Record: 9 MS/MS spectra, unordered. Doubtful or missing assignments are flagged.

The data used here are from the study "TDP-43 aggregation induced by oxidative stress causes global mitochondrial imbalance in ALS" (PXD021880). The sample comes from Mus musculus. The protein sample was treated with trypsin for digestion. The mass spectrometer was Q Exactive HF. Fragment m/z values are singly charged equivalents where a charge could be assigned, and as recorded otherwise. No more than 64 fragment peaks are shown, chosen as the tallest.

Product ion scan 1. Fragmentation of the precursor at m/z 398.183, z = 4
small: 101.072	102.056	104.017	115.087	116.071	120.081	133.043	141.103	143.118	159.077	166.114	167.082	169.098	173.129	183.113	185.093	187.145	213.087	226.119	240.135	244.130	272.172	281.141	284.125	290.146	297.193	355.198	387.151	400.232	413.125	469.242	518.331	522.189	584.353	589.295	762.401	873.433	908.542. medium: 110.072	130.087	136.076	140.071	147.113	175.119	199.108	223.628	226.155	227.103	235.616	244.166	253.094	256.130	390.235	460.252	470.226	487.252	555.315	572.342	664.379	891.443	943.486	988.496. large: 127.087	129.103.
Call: DHC[+57.0215]HPPEKEGLDR, very likely, 90%
Molecular formula: C65H100N22O23S | Intensity explained: 13% | Cleavages seen: 7 of 12
Annotation: imm E 102.056 | imm H 110.072 | imm C(cam) 133.043 | y1 175.119 | b2 253.094 | y2 290.146 | b3 413.125 | y4 460.252 | y5 589.295 | y8 943.486

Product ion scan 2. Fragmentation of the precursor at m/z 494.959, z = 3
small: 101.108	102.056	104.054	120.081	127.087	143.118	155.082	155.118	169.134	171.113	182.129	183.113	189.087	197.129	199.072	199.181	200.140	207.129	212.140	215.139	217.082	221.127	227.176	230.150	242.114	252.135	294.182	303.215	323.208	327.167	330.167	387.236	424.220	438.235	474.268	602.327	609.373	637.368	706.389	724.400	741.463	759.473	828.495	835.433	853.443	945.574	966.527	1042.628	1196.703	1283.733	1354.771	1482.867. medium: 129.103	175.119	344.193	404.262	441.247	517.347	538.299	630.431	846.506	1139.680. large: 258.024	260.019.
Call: SLHSLDLSKNKIK, toss-up, 40%
Annotation: imm K 101.108 | y1-18 129.103 | b2-18 183.113 | b6(2+) 327.167 | b5 538.299 | y5 630.431 | b8-18 835.433 | b8 853.443 | y8 945.574 | p 1482.867

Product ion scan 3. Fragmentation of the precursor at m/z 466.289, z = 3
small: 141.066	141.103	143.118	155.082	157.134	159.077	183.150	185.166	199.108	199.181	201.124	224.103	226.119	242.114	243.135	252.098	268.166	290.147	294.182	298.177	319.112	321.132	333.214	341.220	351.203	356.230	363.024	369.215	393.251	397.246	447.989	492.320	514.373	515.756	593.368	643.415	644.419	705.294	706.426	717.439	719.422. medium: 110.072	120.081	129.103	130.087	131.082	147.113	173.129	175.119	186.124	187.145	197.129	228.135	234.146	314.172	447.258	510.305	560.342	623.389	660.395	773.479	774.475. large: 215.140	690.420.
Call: not identified

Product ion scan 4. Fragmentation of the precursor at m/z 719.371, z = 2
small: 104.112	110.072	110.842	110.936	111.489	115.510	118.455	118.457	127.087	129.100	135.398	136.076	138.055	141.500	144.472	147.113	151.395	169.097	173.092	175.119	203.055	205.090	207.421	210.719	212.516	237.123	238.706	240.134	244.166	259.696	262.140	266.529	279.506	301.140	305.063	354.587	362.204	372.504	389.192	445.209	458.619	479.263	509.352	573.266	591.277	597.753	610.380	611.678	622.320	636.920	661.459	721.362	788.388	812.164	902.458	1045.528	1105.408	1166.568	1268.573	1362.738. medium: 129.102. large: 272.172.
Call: unknown

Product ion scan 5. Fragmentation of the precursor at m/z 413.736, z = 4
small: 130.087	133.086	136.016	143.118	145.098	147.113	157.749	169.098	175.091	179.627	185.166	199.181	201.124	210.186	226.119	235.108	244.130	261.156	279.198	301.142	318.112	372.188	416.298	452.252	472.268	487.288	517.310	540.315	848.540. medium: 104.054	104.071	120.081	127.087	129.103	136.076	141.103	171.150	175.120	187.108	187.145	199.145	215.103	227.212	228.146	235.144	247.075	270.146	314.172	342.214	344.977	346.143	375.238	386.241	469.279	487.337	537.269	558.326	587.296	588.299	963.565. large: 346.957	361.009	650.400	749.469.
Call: unidentified

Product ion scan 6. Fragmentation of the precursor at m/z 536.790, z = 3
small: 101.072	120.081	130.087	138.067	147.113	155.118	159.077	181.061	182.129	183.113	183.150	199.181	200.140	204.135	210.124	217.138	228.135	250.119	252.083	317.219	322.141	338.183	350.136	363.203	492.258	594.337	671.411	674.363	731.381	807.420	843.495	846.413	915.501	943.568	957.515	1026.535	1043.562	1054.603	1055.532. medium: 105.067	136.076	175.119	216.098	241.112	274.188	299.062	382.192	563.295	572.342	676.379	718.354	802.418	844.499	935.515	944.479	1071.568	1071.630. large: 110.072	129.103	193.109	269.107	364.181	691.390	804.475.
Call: no reliable match

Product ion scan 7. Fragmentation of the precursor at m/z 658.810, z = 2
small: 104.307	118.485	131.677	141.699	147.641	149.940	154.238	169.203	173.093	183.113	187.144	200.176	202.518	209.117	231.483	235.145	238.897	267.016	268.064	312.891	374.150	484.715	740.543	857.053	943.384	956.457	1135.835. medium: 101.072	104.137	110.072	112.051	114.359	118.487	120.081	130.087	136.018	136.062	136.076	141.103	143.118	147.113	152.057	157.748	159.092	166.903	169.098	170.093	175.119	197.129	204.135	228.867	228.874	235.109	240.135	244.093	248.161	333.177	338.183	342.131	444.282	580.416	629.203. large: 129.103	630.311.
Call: unidentified

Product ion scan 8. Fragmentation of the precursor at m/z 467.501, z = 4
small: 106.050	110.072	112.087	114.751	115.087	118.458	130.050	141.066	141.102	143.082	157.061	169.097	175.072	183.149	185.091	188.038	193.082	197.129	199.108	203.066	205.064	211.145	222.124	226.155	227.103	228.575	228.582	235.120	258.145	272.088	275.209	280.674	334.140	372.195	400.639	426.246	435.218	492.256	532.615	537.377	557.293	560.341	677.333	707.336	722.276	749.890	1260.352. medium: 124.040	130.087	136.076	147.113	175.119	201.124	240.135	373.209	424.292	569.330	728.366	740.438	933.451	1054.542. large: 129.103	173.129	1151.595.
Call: SLAPKQEATDEKPVPEK, very likely, 90%
Molecular formula: C81H135N21O29 | Intensity explained: 46% | Cleavages seen: 7 of 16
Annotation: y1-18 129.103 | y1-17 130.087 | y1 147.113 | a2 173.129 | b2 201.124 | y2-18 258.145 | y3 373.209 | y14(3+) 532.615 | y10(2+) 557.293 | y5 569.330 | y12-17(2+) 677.333 | y13(2+) 749.890

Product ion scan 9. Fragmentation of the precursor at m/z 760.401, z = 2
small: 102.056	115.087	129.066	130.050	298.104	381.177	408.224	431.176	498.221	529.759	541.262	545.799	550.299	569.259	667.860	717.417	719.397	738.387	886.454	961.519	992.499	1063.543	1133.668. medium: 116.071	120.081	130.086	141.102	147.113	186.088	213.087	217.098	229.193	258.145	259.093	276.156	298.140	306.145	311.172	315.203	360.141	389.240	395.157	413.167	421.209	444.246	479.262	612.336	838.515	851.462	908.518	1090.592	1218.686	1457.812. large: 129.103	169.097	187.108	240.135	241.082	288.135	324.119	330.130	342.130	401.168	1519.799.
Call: GQGSTKELSAATLEK, very likely, 90%
Molecular formula: C63H110N18O25 | Intensity explained: 16% | Cleavages seen: 6 of 14
Annotation: imm E 102.056 | y1-18 129.103 | y1-17 130.086 | y1 147.113 | b2 186.088 | y2-18 258.145 | y2 276.156 | y3 389.240 | y13(2+) 667.860 | y7 719.397 | y9 961.519 | p 1519.799